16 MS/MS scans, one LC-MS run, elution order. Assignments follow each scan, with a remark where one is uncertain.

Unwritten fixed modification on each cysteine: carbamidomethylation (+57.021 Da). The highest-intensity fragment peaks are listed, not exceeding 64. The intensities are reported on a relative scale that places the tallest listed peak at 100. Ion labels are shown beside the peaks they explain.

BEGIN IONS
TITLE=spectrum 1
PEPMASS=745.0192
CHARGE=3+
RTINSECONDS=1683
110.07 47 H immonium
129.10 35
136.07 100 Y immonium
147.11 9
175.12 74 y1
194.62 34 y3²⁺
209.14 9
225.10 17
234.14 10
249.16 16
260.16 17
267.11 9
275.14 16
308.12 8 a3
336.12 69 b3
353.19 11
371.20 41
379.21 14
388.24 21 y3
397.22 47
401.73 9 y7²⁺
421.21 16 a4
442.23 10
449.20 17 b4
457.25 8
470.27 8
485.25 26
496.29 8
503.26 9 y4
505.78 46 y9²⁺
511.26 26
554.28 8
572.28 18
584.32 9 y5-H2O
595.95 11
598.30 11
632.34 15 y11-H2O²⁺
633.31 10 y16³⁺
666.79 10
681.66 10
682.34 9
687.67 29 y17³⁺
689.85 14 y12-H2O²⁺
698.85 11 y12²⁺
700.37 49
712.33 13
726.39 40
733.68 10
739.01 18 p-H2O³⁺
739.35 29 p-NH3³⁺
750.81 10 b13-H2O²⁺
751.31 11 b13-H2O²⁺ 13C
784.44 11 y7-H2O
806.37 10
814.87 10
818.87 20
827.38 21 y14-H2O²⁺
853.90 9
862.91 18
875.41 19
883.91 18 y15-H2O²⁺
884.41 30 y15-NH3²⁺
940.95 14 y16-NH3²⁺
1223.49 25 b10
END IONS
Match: GDYIICDDRDHASIVDGRR, 0.90
Modifications: only the fixed ones; Theoretical neutral mass: 2232.0342 Da; Precursor mass error: +0.7 ppm; Intensity explained: 54%

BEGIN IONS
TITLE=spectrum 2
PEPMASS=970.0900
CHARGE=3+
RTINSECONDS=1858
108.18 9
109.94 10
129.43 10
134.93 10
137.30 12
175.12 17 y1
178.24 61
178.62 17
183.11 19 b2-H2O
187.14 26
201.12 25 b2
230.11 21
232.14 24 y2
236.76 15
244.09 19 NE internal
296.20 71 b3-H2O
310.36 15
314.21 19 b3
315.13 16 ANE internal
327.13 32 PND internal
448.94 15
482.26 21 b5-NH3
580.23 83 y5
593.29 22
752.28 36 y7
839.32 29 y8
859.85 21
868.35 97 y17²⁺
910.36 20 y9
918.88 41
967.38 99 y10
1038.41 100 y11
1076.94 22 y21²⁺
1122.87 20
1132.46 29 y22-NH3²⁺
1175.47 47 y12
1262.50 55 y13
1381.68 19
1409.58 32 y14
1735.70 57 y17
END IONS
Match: VTIANEQMQSAPNDFSHAGASGDCGMGR, 0.90
Modifications: only the fixed ones; Theoretical neutral mass: 2907.2334 Da; Precursor mass error: +5.1 ppm; Intensity explained: 74%

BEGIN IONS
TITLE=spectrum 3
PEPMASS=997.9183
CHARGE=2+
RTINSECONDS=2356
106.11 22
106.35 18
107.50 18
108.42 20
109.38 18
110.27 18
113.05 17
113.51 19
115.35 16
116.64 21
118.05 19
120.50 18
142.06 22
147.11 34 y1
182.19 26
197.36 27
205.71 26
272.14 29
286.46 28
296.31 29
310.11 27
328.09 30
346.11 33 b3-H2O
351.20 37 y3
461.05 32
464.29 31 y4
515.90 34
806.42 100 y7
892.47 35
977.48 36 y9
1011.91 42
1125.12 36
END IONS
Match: ESM(+15.99)TCTYEGNPMNIGFK, 0.90
Modifications: oxidation on M3; Theoretical neutral mass: 1993.8220 Da; Precursor mass error: +0.0 ppm; Intensity explained: 29%

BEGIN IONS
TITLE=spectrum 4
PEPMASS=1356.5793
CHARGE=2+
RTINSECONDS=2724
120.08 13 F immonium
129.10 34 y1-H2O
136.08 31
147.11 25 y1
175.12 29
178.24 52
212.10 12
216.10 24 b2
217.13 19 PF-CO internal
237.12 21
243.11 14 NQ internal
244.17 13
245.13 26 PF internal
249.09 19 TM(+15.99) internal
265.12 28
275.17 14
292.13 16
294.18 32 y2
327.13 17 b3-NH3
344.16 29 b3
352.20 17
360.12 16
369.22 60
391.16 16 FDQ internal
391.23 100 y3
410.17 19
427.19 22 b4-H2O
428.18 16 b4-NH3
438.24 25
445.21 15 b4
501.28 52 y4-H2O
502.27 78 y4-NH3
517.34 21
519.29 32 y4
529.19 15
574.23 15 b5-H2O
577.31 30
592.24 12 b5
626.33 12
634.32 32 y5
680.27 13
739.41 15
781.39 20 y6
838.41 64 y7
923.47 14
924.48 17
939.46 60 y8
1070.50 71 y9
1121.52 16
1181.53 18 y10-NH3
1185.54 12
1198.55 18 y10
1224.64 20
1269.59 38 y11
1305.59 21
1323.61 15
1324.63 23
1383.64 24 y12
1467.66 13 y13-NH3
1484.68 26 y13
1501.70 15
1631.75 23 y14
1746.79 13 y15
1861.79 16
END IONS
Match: TNQTM(+15.99)MQDDFTNAQMTGFDQPFK, 0.90
Modifications: oxidation on M5; Theoretical neutral mass: 2711.1302 Da; Precursor mass error: +5.1 ppm; Intensity explained: 62%

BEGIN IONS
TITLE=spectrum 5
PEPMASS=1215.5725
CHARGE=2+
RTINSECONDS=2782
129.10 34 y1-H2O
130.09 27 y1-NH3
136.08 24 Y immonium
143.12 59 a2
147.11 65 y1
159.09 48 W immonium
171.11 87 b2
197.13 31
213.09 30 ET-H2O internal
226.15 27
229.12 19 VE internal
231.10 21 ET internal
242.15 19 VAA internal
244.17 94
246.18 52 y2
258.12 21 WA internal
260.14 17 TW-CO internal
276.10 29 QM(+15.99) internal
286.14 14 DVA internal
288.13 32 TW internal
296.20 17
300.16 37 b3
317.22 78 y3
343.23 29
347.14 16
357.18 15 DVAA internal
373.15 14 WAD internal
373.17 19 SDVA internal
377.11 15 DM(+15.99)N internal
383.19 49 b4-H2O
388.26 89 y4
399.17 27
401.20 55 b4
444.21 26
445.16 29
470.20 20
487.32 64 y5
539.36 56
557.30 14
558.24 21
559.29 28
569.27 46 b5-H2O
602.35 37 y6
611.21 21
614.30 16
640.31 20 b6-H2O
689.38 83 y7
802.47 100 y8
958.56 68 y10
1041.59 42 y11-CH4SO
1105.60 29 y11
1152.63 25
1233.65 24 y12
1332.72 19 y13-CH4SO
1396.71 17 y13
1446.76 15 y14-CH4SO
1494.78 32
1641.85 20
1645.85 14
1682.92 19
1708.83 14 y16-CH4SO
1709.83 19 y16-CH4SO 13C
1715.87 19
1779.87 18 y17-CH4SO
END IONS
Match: AVETWADM(+15.99)NYQM(+15.99)GVLSDVAAVK, 0.99
Modifications: oxidation on M8 and oxidation on M12; Theoretical neutral mass: 2429.1243 Da; Precursor mass error: +2.5 ppm; Intensity explained: 72%
Likely co-fragmented peptide: AQM(+15.99)QNSLFGGDDAVEIAQPVVPK [z=2] - y2 244.17 | y3 343.23 | b3 347.14 | y5 539.36 | y15 1494.78 | y16 1641.85

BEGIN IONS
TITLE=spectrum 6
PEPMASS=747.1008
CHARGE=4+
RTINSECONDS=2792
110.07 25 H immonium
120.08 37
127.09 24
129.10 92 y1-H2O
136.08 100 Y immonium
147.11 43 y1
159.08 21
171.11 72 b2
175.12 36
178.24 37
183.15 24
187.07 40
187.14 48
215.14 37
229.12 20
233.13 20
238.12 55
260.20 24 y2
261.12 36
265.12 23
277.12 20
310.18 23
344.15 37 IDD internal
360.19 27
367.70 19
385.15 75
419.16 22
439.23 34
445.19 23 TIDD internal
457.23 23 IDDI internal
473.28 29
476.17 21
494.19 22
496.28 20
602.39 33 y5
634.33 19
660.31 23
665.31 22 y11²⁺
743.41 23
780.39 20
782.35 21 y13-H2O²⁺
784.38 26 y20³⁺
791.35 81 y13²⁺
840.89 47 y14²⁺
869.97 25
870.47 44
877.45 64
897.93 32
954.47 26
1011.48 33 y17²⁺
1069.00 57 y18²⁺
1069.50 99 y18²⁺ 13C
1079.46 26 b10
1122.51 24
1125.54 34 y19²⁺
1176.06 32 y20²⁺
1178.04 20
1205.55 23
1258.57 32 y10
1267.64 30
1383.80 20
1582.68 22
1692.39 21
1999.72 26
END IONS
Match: IGEDGYTIDDILVHDAHCEDDTLQLK, 0.99
Modifications: only the fixed ones; Theoretical neutral mass: 2984.3709 Da; Precursor mass error: +1.1 ppm; Intensity explained: 44%

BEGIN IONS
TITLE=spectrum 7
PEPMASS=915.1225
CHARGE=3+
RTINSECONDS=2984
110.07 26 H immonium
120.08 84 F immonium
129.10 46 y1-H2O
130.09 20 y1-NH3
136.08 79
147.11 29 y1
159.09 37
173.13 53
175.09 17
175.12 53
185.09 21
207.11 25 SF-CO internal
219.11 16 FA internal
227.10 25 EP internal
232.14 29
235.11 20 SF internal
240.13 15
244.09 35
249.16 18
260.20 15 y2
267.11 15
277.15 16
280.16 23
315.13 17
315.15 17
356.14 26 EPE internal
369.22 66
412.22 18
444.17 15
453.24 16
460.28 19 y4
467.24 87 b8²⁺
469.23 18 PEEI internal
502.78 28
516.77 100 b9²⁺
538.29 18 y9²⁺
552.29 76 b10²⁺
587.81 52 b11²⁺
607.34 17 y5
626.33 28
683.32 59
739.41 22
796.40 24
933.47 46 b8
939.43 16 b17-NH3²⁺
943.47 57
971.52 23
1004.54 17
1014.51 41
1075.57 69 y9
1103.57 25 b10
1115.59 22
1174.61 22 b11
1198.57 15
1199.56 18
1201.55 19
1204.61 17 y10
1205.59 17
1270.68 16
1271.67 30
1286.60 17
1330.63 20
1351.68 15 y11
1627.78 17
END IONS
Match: LIHHNGFNVAAMSFEPEEIFAEIK, 0.90
Modifications: none; Theoretical neutral mass: 2742.3476 Da; Precursor mass error: -0.7 ppm; Intensity explained: 47%

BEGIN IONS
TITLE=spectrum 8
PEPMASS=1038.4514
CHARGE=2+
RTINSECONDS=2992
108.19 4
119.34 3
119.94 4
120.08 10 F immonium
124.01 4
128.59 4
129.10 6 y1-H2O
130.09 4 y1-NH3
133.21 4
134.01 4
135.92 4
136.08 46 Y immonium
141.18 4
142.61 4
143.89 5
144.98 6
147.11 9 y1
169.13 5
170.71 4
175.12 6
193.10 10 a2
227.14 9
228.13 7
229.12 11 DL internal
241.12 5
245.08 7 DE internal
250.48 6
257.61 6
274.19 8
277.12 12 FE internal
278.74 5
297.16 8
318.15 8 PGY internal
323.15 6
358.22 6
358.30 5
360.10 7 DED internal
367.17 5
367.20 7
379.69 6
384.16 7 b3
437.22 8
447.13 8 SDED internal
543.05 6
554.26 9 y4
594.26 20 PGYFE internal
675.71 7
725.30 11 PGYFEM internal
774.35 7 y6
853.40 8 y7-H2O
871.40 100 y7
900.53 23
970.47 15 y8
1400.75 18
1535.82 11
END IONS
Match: GYYSDEDLYVPGYFEMK, 0.90
Modifications: none; Theoretical neutral mass: 2074.8870 Da; Precursor mass error: +0.6 ppm; Intensity explained: 58%

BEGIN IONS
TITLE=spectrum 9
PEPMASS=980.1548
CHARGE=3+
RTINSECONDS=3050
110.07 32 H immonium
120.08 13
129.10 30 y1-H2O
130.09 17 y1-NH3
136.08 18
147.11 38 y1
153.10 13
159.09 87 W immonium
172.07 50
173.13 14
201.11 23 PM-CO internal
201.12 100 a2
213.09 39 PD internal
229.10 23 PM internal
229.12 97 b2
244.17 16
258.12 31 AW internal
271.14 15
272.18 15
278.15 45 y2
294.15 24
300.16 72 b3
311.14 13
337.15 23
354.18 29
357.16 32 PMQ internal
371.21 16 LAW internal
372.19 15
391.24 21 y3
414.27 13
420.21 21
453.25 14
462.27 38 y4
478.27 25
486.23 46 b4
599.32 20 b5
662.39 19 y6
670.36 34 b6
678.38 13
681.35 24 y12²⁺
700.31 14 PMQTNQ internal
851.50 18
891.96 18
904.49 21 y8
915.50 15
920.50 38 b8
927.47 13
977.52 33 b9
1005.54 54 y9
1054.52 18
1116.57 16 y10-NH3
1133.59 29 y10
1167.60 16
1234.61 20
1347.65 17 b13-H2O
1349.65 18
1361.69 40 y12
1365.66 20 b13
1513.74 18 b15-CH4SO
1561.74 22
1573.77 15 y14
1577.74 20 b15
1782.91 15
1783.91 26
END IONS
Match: DLAWIALHGPM(+15.99)GSPDPMQTNQSIAIMK, 0.90
Modifications: oxidation on M11; Theoretical neutral mass: 2937.4187 Da; Precursor mass error: +8.1 ppm; Intensity explained: 69%
Likely co-fragmented peptide: GNVTVGDVNDIAPFENKICFLTLSGEK [z=3] - b2 172.07 | b3 271.14 | b4 372.19 | y4 420.21 | y9 1054.52 | y10 1167.60 | y15 1782.91

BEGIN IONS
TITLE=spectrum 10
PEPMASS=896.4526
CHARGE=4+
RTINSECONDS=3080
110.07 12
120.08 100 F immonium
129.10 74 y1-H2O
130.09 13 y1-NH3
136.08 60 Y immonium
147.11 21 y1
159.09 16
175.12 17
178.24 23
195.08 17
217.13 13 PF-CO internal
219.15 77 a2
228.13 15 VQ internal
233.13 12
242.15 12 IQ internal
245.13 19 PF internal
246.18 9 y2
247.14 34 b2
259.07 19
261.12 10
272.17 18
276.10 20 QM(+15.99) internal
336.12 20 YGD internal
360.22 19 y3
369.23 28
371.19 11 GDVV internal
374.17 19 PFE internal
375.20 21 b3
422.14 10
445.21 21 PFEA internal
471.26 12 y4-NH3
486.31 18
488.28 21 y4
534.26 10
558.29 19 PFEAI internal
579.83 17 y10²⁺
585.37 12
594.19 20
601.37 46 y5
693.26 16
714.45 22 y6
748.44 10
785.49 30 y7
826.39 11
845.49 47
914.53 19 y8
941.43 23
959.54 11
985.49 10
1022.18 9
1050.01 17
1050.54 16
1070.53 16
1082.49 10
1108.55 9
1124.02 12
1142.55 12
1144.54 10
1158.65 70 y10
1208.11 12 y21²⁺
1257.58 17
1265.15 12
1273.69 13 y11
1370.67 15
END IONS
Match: FVQM(+15.99)YGDVVLGMKPENKEDIDPFEAIIQNVK, 0.70; else FVQMYGDVVLGM(+15.99)KPENKEDIDPFEAIIQNVK, 0.20
The peaks do not settle the modification site.

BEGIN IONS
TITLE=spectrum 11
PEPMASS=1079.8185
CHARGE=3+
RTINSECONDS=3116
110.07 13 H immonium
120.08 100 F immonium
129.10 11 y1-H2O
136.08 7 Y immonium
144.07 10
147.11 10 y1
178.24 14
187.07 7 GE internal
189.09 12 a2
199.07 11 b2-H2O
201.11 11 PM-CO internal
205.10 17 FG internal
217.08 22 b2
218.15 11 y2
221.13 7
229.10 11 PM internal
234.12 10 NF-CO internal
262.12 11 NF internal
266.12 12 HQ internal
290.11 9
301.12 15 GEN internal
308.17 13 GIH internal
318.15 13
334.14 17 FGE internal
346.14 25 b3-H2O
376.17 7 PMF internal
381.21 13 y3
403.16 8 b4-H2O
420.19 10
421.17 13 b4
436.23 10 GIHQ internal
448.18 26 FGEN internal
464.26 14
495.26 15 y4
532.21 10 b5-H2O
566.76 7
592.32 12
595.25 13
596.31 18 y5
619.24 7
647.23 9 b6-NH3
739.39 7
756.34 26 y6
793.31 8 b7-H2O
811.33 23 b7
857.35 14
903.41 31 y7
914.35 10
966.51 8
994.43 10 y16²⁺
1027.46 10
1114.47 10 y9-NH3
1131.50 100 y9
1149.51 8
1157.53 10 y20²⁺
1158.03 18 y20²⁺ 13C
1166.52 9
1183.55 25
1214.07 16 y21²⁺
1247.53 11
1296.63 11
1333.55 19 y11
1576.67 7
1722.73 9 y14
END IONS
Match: DTFGENFIGVGIHQFNQSDPMFCTNYAK, 0.99
Modifications: only the fixed ones; Theoretical neutral mass: 3236.4332 Da; Precursor mass error: +0.2 ppm; Intensity explained: 76%

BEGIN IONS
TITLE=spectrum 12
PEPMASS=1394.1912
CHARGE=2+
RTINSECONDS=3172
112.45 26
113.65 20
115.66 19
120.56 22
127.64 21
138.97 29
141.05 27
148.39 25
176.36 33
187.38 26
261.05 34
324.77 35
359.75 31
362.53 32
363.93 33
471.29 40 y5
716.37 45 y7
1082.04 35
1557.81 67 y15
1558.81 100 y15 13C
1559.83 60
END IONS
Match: NDGVTM(+15.99)QIGQAVPGFNEALLNMPVGAK, 0.60; else another sequence or form, 0.40

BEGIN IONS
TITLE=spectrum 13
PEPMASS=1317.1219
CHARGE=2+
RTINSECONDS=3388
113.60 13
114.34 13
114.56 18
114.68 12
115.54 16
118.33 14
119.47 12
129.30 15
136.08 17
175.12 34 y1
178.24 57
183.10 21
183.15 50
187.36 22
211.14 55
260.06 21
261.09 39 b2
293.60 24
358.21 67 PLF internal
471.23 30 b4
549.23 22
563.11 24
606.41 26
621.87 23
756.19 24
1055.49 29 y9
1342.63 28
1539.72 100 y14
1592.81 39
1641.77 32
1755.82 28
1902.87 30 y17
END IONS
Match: MEIPLFFDTPTANTGFNEYAAQR, 0.90
Modifications: none; Theoretical neutral mass: 2632.2268 Da; Precursor mass error: +0.9 ppm; Intensity explained: 34%

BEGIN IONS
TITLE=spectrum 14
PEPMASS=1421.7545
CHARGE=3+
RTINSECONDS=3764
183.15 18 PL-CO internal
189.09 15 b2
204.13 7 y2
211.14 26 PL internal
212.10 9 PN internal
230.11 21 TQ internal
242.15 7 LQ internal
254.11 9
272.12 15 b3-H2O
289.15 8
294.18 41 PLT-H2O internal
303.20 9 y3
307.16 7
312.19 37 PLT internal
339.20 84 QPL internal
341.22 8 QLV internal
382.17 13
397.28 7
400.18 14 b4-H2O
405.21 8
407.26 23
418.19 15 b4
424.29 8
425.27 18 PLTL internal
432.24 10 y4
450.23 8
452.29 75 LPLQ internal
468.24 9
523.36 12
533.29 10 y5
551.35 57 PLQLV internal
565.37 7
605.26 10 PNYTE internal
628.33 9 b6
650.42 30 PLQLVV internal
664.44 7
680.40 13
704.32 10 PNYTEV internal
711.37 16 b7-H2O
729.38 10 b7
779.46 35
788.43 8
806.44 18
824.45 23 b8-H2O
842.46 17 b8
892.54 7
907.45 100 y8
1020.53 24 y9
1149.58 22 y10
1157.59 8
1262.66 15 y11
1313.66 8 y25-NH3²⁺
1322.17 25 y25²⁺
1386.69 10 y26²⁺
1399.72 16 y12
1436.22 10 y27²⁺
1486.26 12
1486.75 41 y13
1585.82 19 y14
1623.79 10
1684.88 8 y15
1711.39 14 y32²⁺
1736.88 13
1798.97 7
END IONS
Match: STTQPLTLPLQLVVEPAAGTTMSELVVSHIELPNYTEVGK, 0.99
Modifications: none; Theoretical neutral mass: 4262.2396 Da; Precursor mass error: +0.5 ppm; Intensity explained: 79%

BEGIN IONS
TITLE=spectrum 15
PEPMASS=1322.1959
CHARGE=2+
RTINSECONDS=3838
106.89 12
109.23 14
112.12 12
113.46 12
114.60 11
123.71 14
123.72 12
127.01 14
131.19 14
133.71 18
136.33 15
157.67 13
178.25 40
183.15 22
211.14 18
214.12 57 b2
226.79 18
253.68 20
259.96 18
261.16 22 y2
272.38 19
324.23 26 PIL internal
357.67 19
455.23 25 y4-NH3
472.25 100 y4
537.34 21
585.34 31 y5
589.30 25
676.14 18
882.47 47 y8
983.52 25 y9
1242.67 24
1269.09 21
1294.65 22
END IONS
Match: VNVPILGLVENMAYFTPAELPNNK, 0.90
Modifications: none; Theoretical neutral mass: 2642.3778 Da; Precursor mass error: -0.2 ppm; Intensity explained: 42%

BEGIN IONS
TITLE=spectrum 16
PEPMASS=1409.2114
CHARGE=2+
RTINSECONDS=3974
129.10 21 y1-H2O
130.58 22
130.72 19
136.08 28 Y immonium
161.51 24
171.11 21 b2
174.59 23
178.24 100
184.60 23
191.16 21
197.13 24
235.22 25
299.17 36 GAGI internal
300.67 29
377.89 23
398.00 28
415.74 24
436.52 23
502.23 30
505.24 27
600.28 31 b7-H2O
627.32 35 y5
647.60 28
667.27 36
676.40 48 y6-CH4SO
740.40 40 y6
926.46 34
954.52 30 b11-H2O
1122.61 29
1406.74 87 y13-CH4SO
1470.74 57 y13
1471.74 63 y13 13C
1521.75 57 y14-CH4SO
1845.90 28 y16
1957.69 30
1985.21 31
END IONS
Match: AVFDGAGIAGLFIDPTSSNMILGM(+15.99)IYK, 0.60; else another sequence or form, 0.40

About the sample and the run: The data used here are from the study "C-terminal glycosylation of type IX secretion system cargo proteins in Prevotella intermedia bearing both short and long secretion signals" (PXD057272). Sample species: Prevotella intermedia ATCC 25611 = DSM 20706. Experimental condition: strain: ATCC 25611; medium: brain-heart infusion and tryptic soy broth with hemin, vitamin K and cysteine; time: 24 h growth. The proteins had been digested by trypsin. Instrument | Orbitrap Fusion Lumos.